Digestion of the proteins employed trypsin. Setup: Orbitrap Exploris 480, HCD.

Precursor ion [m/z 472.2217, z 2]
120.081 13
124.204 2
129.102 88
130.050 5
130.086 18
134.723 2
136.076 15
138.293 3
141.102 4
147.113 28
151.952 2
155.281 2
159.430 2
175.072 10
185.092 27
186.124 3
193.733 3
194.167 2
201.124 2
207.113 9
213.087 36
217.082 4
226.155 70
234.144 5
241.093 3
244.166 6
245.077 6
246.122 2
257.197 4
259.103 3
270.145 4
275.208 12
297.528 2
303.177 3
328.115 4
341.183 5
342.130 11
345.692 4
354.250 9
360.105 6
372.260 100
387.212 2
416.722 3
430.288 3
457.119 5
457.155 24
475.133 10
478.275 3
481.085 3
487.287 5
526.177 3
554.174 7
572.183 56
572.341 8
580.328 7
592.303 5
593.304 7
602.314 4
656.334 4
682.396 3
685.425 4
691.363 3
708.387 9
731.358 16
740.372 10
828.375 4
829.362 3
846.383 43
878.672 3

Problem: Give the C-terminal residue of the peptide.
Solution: That is lysine (K).

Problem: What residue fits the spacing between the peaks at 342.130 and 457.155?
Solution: A difference of 115.025 is observed; it matches aspartate (D), residue mass 115.027.

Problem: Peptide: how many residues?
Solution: It contains 8 residues.

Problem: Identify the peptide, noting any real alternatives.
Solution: PDEDDPKK (99%)

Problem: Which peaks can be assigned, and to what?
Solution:
129.10 y1-H2O
130.09 y1-NH3
147.11 y1
185.09 a2
213.09 b2
217.08 internal DE-CO
226.16 internal PK
245.08 internal DE
257.20 y2-H2O
275.21 y2
328.12 internal DDP
341.18 internal DPK
342.13 b3
354.25 y3-H2O
360.11 internal DED
372.26 y3
457.16 b4
475.13 internal DEDD
487.29 y4
554.17 b5-H2O
572.18 b5
602.31 y5
731.36 y6
828.38 y7-H2O
829.36 y7-NH3
846.38 y7

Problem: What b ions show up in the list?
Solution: b2, b3, b4 and b5.

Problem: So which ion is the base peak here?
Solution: At m/z 372.260 the ion is y3, which denotes the last 3 residues (PKK), charge 1+.

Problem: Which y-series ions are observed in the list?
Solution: y1, y2, y3, y4, y5, y6 and y7.

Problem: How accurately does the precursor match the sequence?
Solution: m/z calculated: 472.2220. Resulting error: -0.6 ppm.